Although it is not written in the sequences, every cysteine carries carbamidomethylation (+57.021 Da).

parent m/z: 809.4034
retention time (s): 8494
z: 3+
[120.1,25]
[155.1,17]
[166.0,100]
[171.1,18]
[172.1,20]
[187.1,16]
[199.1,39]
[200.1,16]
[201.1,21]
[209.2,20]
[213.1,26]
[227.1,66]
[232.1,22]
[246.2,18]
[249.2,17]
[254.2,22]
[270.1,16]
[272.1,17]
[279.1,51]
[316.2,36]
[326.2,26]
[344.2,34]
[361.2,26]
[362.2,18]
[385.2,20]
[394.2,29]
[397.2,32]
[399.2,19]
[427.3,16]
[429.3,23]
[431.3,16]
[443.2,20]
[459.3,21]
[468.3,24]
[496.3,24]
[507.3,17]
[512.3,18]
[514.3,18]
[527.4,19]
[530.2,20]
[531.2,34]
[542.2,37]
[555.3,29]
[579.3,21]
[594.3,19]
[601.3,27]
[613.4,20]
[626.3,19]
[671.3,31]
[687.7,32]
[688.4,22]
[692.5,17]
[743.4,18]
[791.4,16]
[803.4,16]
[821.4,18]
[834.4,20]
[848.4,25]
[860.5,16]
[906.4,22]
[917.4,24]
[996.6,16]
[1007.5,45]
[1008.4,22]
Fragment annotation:
- 166.0: y1
- 279.1: y2
- 394.2: y3
- 507.3: y4
- 594.3: y5
- 249.2: b2
- 906.4: b9
- 791.4: y7-H2O
- 344.2: b3-H2O
- 431.3: b4-H2O
- 530.2: b5-H2O
- 803.4: precursor-H2O³⁺
- 120.1: F immonium
Top hit: FTLSVTSGISEPEVAVSQSLDLM[+15.9949]
How sure: high
Calculated monoisotopic mass: 2425.1934 Da; Precursor error: -2.1 ppm; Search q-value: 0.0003; Source protein: Uncharacterized protein (SPN3US_0065, G5DEF8); Location: 243-265; Measured neutral mass: 2425.188 Da; Order not fixed by the main ion series: F1-T2, L3-I9, S10-Q18

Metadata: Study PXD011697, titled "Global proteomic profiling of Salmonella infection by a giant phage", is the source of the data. Origin (species): Salmonella phage SPN3US. Sample details: material: cells; medium: M9CA medium with glucose. Protein digestion was performed with trypsin. Measured on Orbitrap Fusion Lumos. Expect fragment mass errors of up to 0.5 m/z.